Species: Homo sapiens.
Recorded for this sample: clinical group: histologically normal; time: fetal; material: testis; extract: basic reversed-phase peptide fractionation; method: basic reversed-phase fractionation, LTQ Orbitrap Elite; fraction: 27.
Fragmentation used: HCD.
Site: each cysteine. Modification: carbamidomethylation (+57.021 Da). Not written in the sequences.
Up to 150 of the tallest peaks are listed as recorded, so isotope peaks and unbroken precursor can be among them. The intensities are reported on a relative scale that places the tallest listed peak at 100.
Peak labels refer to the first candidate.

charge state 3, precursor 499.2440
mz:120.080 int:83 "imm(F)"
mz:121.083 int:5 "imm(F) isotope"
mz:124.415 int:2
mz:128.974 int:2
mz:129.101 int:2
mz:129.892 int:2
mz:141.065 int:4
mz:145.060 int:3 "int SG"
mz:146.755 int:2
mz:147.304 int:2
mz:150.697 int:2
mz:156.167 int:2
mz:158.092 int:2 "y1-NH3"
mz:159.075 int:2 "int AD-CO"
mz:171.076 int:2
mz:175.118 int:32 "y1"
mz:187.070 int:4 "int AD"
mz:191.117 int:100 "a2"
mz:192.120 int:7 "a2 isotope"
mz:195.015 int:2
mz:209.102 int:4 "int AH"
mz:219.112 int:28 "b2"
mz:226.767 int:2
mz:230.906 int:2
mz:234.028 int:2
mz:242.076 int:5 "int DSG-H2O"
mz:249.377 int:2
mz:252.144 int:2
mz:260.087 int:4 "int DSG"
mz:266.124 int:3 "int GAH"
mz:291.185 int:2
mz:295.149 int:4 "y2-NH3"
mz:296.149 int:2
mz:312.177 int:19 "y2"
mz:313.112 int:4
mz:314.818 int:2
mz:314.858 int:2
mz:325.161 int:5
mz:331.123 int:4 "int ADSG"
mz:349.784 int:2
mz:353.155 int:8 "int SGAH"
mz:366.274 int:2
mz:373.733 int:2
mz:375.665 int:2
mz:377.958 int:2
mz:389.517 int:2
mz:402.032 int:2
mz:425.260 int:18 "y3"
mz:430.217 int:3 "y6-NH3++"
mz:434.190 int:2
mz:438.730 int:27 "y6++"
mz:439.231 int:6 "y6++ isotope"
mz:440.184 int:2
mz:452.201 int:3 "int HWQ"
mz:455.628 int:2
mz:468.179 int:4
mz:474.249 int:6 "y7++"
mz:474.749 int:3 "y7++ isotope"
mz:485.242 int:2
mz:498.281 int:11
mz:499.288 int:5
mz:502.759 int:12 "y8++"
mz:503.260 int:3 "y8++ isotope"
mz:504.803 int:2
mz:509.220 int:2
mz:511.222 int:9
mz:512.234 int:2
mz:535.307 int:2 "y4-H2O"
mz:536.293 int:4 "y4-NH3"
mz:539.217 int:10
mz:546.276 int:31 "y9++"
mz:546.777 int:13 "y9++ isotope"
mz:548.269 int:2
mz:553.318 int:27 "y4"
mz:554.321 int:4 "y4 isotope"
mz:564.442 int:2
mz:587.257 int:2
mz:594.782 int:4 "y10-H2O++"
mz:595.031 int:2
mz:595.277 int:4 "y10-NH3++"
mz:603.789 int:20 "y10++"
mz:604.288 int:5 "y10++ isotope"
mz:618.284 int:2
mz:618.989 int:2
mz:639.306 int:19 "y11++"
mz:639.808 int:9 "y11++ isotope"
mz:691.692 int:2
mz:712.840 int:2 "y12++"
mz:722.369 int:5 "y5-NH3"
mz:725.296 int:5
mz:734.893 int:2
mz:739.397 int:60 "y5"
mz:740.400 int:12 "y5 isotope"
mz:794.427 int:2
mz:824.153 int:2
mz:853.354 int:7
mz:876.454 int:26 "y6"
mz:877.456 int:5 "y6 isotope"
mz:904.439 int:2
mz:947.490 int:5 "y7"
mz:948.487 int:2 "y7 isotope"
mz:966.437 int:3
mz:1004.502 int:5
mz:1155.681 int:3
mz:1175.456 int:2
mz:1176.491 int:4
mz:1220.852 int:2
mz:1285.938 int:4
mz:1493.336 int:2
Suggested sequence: AFADSGAHWQLHR, probability 99%
Elemental formula: C67H94N22O18 | Calculated monoisotopic mass: 1494.7116 Da | Bonds covered: 12 of 12 | Organism: Homo sapiens